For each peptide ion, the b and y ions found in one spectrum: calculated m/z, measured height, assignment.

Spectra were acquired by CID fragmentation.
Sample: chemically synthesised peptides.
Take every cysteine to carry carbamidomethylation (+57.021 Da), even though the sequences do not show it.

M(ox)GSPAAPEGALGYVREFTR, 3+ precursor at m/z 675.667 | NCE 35
205.064|43 <b2>;
212.121|1 <y3++>;
276.167|1 <y2>;
292.096|51 <b3>;
354.693|2 <y5++>;
389.149|2 <b4>;
404.227|2 <y6++>;
423.235|3 <y3>;
460.186|10 <b5>;
485.759|2 <y7++>;
514.270|11 <y8++>;
531.223|20 <b6>;
552.278|16 <y4>;
570.812|5 <y9++>;
606.330|15 <y10++>;
628.276|12 <b7>;
634.841|11 <y11++>;
699.362|7 <y12++>;
708.379|4 <y5>;
737.361|5 <b15++>;
747.889|134 <y13++>;
783.407|118 <y14++>;
801.883|5 <b16++>;
807.447|3 <y6>;
814.340|7 <b9>;
818.926|20 <y15++>;
867.452|1000 <y16++>;
875.417|6 <b17++>;
939.479|24 <y18++>;
970.510|4 <y7>;
1027.532|1 <y8>;
1055.483|1 <b12>;
1140.616|1 <y9>;
1211.653|1 <y10>;
1268.675|1 <y11>;
1397.717|1 <y12>;
1494.770|1 <y13>

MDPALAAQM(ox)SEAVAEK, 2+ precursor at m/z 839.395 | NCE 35
247.075|2 <b2>;
276.155|21 <y2>;
344.127|6 <b3>;
347.193|178 <y3>;
415.165|31 <b4>;
446.261|51 <y4>;
517.298|62 <y5>;
528.249|174 <b5>;
540.255|10 <y10++>;
575.774|7 <y11++>;
599.286|210 <b6>;
632.316|24 <y12++>;
646.341|34 <y6>;
670.323|162 <b7>;
716.361|1000 <y14++>;
733.373|104 <y7>;
773.875|10 <y15++>;
798.381|80 <b8>;
880.408|104 <y8>;
945.417|64 <b9>;
1008.467|206 <y9>;
1032.449|19 <b10>;
1079.504|367 <y10>;
1150.541|388 <y11>;
1161.491|40 <b11>;
1232.529|57 <b12>;
1263.625|71 <y12>;
1331.597|208 <b13>;
1334.662|18 <y13>;
1402.634|50 <b14>;
1431.715|7 <y14>;
1531.677|45 <b15>;
1546.742|1 <y15>

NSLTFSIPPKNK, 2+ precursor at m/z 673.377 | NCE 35
202.082|13 <b2>;
261.156|36 <y2>;
315.166|64 <b3>;
389.251|17 <y3>;
392.240|6 <y7++>;
416.214|54 <b4>;
465.774|12 <y8++>;
486.303|58 <y4>;
516.298|36 <y9++>;
543.303|38 <b10++>;
563.282|65 <b5>;
572.840|123 <y10++>;
583.356|1000 <y5>;
600.325|26 <b11++>;
616.356|48 <y11++>;
650.314|93 <b6>;
696.440|103 <y6>;
763.398|48 <b7>;
783.472|190 <y7>;
860.451|23 <b8>;
930.541|209 <y8>;
957.504|7 <b9>;
1031.588|242 <y9>;
1085.599|13 <b10>;
1144.672|25 <y10>;
1199.642|39 <b11>;
1231.704|3 <y11>

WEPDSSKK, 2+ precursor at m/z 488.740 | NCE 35
147.113|8 <y1>;
225.140|86 <y4++>;
275.208|4 <y2>;
282.653|1 <y5++>;
316.129|357 <b2>;
331.179|40 <y6++>;
362.240|4 <y3>;
395.701|2 <y7++>;
413.182|64 <b3>;
415.688|9 <b7++>;
449.272|32 <y4>;
528.209|13 <b4>;
564.299|9 <y5>;
615.241|3 <b5>;
661.352|1000 <y6>;
702.273|4 <b6>;
790.394|21 <y7>;
830.368|21 <b7>

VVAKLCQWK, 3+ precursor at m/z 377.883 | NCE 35
147.113|4 <y1>;
167.100|1 <y2++>;
199.144|345 <b2>;
199.642|345 <b4++>;
231.129|1 <y3++>;
270.181|3 <b3>;
333.192|4 <y2>;
367.686|3 <y5++>;
398.276|1 <b4>;
400.228|1 <b7++>;
461.251|4 <y3>;
467.252|1000 <y7++>;
493.268|3 <b8++>;
511.360|1 <b5>;
516.787|583 <y8++>;
621.281|9 <y4>;
671.391|1 <b6>;
734.365|37 <y5>;
799.449|2 <b7>;
862.460|1 <y6>

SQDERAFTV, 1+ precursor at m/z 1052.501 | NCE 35
331.125|5 <b3>;
366.202|4 <y3>;
437.239|4 <y4>;
460.167|8 <b4>;
593.341|153 <y5>;
616.269|74 <b5>;
687.306|27 <b6>;
722.383|1000 <y6>;
834.374|32 <b7>;
837.410|48 <y7>;
935.422|42 <b8>;
965.469|4 <y8>

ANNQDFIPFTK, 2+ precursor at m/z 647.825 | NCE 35
186.087|3 <b2>;
248.160|12 <y2>;
300.130|6 <b3>;
395.229|16 <y3>;
428.189|24 <b4>;
434.234|1 <y7++>;
492.282|1000 <y4>;
498.263|6 <y8++>;
543.216|34 <b5>;
555.285|120 <y9++>;
605.366|80 <y5>;
612.306|16 <y10++>;
690.284|30 <b6>;
752.434|74 <y6>;
803.368|295 <b7>;
867.461|118 <y7>;
900.421|9 <b8>;
995.520|37 <y8>;
1047.489|17 <b9>;
1109.563|42 <y9>;
1148.537|28 <b10>;
1223.605|1 <y10>

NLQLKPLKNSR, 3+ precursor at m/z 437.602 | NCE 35
131.579|1 <y2++>;
175.119|3 <y1>;
228.134|140 <b2>;
252.648|17 <y4++>;
262.151|12 <y2>;
299.190|2 <b5++>;
309.190|3 <y5++>;
347.716|3 <b6++>;
356.193|167 <b3>;
357.716|233 <y6++>;
376.194|86 <y3>;
404.258|8 <b7++>;
421.764|113 <y7++>;
468.305|12 <b8++>;
469.277|43 <b4>;
478.306|474 <y8++>;
504.289|37 <y4>;
525.327|11 <b9++>;
542.335|1000 <y9++>;
568.843|9 <b10++>;
597.372|7 <b5>;
598.877|115 <y10++>;
617.373|9 <y5>;
714.426|75 <y6>;
807.509|9 <b7>;
842.521|6 <y7>;
935.604|1 <b8>

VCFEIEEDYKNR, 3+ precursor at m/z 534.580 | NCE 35
175.119|9 <y1>;
209.132|3 <y3++>;
260.106|597 <b2>;
289.162|43 <y2>;
290.664|163 <y4++>;
348.177|41 <y5++>;
407.175|71 <b3>;
412.698|130 <y6++>;
417.257|45 <y3>;
477.220|121 <y7++>;
533.762|1 <y8++>;
580.320|80 <y4>;
598.283|445 <y9++>;
649.301|29 <b5>;
657.290|2 <b10++>;
671.817|26 <y10++>;
695.347|52 <y5>;
714.311|3 <b11++>;
751.833|1000 <y11++>;
778.344|32 <b6>;
824.390|79 <y6>;
907.387|8 <b7>;
953.432|44 <y7>;
1022.414|36 <b8>;
1066.516|29 <y8>;
1185.477|2 <b9>;
1195.559|3 <y9>;
1313.572|1 <b10>

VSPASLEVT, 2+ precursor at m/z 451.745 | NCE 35
187.108|215 <b2>;
219.134|10 <y2>;
284.160|8 <b3>;
348.177|73 <y3>;
355.198|42 <b4>;
442.230|1000 <b5>;
461.261|25 <y4>;
548.293|26 <y5>;
555.314|97 <b6>;
619.330|13 <y6>;
684.356|35 <b7>;
716.383|542 <y7>;
783.425|13 <b8>;
803.415|10 <y8>

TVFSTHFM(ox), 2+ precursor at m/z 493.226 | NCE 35
166.053|12 <y1>;
201.123|271 <b2>;
276.118|1 <y4++>;
313.122|26 <y2>;
348.192|36 <b3>;
393.168|103 <y6++>;
435.224|15 <b4>;
442.702|8 <y7++>;
450.181|12 <y3>;
536.271|2 <b5>;
551.228|24 <y4>;
638.260|92 <y5>;
673.330|26 <b6>;
785.329|1000 <y6>;
820.399|17 <b7>;
884.397|2 <y7>